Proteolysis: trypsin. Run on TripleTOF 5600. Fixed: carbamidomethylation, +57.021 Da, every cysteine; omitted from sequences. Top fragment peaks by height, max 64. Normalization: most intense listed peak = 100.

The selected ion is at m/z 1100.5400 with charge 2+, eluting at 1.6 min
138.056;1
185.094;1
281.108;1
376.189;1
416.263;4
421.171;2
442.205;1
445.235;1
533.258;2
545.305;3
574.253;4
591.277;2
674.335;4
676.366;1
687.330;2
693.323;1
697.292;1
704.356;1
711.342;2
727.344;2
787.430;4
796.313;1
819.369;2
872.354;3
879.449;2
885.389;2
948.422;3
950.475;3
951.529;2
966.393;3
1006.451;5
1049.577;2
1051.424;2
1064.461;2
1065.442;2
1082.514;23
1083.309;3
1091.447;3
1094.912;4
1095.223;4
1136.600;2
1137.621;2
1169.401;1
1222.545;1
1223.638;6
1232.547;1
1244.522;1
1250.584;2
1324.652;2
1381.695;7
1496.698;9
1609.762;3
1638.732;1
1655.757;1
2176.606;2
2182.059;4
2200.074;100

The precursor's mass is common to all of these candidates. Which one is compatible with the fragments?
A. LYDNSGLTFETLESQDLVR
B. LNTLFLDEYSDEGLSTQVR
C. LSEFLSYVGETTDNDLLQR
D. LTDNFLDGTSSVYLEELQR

It is D, LTDNFLDGTSSVYLEELQR. Matched ions (b and y): 0 for A, 0 for B, 1 for C and 14 for D.

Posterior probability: 0.99
Matched peaks: 376.19 -> internal FLD, 416.26 -> y3+, 545.31 -> y4+, 574.25 -> b5-NH3+, 591.28 -> b5+, 674.34 -> y5+, 676.37 -> a6+, 687.33 -> b6-NH3+, 704.36 -> b6+, 787.43 -> y6+, 1049.58 -> y8+, 1136.60 -> y9+, 1223.64 -> y10+, 1250.58 -> b12+, 1324.65 -> y11+, 1381.70 -> y12+, 1496.70 -> y13+, 1638.73 -> b15-NH3+, 1655.76 -> b15+, 2200.07 -> precursor+